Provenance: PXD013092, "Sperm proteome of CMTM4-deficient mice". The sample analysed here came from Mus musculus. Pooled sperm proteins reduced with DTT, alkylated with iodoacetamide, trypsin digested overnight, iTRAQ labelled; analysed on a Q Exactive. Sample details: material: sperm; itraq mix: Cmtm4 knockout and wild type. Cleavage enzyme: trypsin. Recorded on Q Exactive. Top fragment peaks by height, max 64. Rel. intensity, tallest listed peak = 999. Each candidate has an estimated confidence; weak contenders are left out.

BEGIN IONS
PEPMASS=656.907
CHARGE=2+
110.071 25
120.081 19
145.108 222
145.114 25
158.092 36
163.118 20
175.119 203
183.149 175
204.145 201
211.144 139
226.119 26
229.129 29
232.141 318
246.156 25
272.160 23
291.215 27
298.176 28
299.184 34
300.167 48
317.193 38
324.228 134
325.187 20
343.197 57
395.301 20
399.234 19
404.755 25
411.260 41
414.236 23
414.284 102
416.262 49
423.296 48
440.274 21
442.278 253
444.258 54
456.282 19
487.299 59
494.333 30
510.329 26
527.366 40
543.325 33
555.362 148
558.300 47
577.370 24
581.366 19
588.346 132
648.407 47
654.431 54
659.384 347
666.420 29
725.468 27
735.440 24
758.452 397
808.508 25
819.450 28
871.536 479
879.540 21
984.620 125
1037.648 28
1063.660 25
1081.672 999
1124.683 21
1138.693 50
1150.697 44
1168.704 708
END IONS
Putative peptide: (+144.10)-SPILVATAVAAR
Match confidence: 99%
Lower-ranked matches: -
Molecular formula: C56[13C]3H105N16[15N]O16 | Explained intensity: 78% | Bonds covered: 11 of 11 | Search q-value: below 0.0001
Labelled peaks: y_11 1081.67 | y_9 871.54 | y_8 758.45 | y_7 659.38 | b_1 232.14 | b_3 442.28 | whole tag 145.11 | y_1 175.12 | a_1 204.15 | int(PI-CO) 183.15 | b_4 555.36 | int(PI) 211.14 | int(PIL) 324.23 | y_6 588.35 | y_10 984.62 | a_3 414.28 | y_5 487.30 | int(VATA) 343.20 | b_5 654.43 | b_11 1138.69 | y_4 416.26 | int(PILV) 423.30 | y_3-NH3 300.17 | a_4 527.37 | y_3 317.19 | y_1-NH3 158.09 | y_3-H2O 299.18 | int(PILVA) 494.33 | y_2-NH3 229.13 | b_6 725.47 | y_2 246.16 | b_7-H2O 808.51 | y_11-H2O 1063.66 | int(VAT) 272.16 | b_8-H2O 879.54 | y_4-NH3 399.23